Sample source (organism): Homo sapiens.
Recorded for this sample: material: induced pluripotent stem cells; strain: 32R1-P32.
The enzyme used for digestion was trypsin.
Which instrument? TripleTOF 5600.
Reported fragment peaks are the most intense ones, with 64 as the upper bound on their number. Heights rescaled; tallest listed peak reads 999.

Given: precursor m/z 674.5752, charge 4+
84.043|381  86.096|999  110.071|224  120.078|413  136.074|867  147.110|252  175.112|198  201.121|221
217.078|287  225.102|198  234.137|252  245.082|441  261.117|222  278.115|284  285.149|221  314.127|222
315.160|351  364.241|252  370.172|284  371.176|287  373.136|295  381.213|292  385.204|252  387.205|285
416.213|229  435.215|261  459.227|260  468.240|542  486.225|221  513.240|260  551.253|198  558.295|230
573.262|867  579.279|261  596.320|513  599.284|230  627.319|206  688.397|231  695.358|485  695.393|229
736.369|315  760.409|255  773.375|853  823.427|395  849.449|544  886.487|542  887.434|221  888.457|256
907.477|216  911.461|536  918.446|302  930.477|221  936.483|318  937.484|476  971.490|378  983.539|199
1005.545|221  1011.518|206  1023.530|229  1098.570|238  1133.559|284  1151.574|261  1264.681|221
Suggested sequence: DEQLLHLSSQLEDSYNQVQSFSK
Assignment confidence: firm, 99%
Molecular formula: C116H179N31O43
Precursor mass error: -2.1 ppm
Explained intensity: 34%
Bond coverage: 11 of 22
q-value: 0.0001
Neutral mass: 2694.272 Da
Order not shown by the fragments: D1-Q3, L5-H6, L11-Y15, Q17-Q19, F21-K23
What each peak is:
84.043|381(unassigned)  86.096|999(imm(L/I))  110.071|224(imm(H))  120.078|413(unassigned)  136.074|867(imm(Y))  147.110|252(unassigned)  175.112|198(unassigned)  201.121|221(unassigned)
217.078|287(a2+)  225.102|198(unassigned)  234.137|252(unassigned)  245.082|441(unassigned)  261.117|222(unassigned)  278.115|284(unassigned)  285.149|221(unassigned)  314.127|222(unassigned)
315.160|351(unassigned)  364.241|252(unassigned)  370.172|284(unassigned)  371.176|287(unassigned)  373.136|295(b3+)  381.213|292(y3+)  385.204|252(unassigned)  387.205|285(unassigned)
416.213|229(int(LSSQ))  435.215|261(unassigned)  459.227|260(unassigned)  468.240|542(y4+)  486.225|221(b4+)  513.240|260(unassigned)  551.253|198(unassigned)  558.295|230(unassigned)
573.262|867(unassigned)  579.279|261(y5-NH3+)  596.320|513(unassigned)  599.284|230(unassigned)  627.319|206(unassigned)  688.397|231(unassigned)  695.358|485(unassigned)  695.393|229(unassigned)
736.369|315(b6+)  760.409|255(unassigned)  773.375|853(unassigned)  823.427|395(y7+)  849.449|544(b7+)  886.487|542(unassigned)  887.434|221(unassigned)  888.457|256(unassigned)
907.477|216(unassigned)  911.461|536(unassigned)  918.446|302(unassigned)  930.477|221(unassigned)  936.483|318(b8+)  937.484|476(y8+)  971.490|378(unassigned)  983.539|199(unassigned)
1005.545|221(unassigned)  1011.518|206(unassigned)  1023.530|229(b9+)  1098.570|238(unassigned)  1133.559|284(b10-H2O+)  1151.574|261(b10+)  1264.681|221(unassigned)